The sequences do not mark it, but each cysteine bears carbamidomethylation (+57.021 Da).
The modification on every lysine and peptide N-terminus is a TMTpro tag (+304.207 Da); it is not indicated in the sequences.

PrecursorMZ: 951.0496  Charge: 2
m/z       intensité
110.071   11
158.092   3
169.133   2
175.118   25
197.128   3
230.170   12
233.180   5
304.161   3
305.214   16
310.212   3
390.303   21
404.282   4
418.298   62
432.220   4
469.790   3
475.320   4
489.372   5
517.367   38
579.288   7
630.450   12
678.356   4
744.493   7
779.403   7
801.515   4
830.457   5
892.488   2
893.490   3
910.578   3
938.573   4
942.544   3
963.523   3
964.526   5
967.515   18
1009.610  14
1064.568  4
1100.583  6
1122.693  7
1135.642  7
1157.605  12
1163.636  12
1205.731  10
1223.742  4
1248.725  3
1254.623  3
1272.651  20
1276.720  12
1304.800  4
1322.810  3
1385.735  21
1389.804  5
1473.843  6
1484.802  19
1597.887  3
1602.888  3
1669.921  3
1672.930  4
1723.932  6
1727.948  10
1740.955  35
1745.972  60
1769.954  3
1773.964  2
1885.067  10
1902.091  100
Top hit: LVINGHAITVFQER
P(correct): 99%
PTMs: only the fixed ones | Precursor mass error: -0.5 ppm | Intensity explained: 43% | Bonds covered: 13 of 13 | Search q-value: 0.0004 | Observed mass: 1900.085 Da | Order not fixed by the main ion series: none
Annotation: 418.298 b1, 517.367 b2, 175.118 y1, 390.303 a1, 305.214 tag ion, 1009.610 b7, 630.450 b3, 1157.605 y10, 110.071 imm H, 1205.731 b9-H2O, 779.403 y6, 1122.693 b8, 579.288 y4, 744.493 b4, 1100.583 y9, 489.372 a2, 938.573 b6, 801.515 b5, 1304.800 b10-H2O, 1223.742 b9, 678.356 y5, 432.220 y3, 963.523 y8, 1254.623 y11-NH3, 910.578 a6, 942.544 precursor-NH3++, 158.092 y1-NH3, 893.490 y7 M+1, 304.161 y2, 1322.810 b10, 892.488 y7

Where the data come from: The sample is from Python bivittatus. The sample: material: heart ventricle tissue; mixed: pooled feeding timepoints (TMT multiplex). The peptides result from digestion with trypsin. The spectra were recorded on Q Exactive HF-X. Fragments with a clear isotope pattern were recalculated as singly charged ions.